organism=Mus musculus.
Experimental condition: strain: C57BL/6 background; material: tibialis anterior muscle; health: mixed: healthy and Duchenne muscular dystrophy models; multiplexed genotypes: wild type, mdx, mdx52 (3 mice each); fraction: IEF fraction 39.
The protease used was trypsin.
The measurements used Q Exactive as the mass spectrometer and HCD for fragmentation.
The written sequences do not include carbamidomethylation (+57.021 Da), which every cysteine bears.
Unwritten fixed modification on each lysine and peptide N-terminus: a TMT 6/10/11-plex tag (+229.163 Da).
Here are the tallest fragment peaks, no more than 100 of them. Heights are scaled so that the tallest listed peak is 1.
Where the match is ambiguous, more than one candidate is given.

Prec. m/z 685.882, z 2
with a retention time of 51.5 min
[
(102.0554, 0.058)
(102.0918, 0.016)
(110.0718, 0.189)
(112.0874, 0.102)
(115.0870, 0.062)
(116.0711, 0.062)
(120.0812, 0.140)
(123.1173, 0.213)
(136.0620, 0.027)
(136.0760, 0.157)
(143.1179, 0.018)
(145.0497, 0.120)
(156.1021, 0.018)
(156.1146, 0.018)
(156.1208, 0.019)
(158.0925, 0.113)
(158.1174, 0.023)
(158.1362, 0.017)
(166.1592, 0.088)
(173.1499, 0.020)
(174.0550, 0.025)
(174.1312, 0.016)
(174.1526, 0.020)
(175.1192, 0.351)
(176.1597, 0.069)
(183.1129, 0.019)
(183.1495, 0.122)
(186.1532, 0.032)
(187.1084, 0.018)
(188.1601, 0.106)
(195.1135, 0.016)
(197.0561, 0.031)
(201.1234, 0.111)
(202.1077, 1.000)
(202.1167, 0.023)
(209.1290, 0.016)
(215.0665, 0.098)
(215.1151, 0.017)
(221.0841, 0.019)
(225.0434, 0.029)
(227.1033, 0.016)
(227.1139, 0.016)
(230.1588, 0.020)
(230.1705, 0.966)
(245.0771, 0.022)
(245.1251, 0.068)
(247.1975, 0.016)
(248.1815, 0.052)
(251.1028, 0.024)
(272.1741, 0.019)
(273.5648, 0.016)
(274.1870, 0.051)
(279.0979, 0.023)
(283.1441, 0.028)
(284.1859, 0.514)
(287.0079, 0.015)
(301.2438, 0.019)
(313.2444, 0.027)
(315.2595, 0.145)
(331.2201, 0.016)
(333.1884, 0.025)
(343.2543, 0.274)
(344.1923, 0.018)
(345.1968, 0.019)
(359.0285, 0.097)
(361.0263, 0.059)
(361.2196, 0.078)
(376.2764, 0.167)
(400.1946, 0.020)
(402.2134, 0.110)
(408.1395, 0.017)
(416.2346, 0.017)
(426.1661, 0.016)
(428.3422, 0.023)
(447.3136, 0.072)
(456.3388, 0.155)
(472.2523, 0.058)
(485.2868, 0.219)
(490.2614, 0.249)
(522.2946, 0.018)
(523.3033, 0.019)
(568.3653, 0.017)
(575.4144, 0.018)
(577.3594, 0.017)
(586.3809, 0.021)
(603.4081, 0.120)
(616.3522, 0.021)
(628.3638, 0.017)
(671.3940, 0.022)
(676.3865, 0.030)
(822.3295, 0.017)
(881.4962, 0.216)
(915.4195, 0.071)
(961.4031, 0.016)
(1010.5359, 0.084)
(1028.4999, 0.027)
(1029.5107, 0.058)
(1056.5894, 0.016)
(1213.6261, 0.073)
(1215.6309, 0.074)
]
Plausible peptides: {"LIFYDEVSR": "98%"}
Mods: only the fixed ones | Chemical formula: C61[13C]4H100N13[15N]O18 | Explained intensity: 42% | Cleavages seen: 6 of 8 | Protein match: Serine/threonine-protein kinase 11-interacting protein (Stk11ip, Q3TAA7) | Stretches of unproven order: Y4-D5, V7-S8
Fragment ions: E immonium = 102.0554; R-NH3 immonium = 112.0874; F immonium = 120.0812; Y immonium = 136.0760; y1-NH3 = 158.0925; y1 = 175.1192; intact tag = 230.1705; y2-NH3 = 245.1251; a1 = 315.2595; b1 = 343.2543; y3-NH3 = 344.1923; y3 = 361.2196; internal-YDE = 408.1395; internal-FYD = 426.1661; a2 = 428.3422; b2 = 456.3388; y4-H2O = 472.2523; y4 = 490.2614; a3 = 575.4144; b3 = 603.4081; b5 = 881.4962; y7 = 915.4195; b6 = 1010.5359; y8 = 1028.4999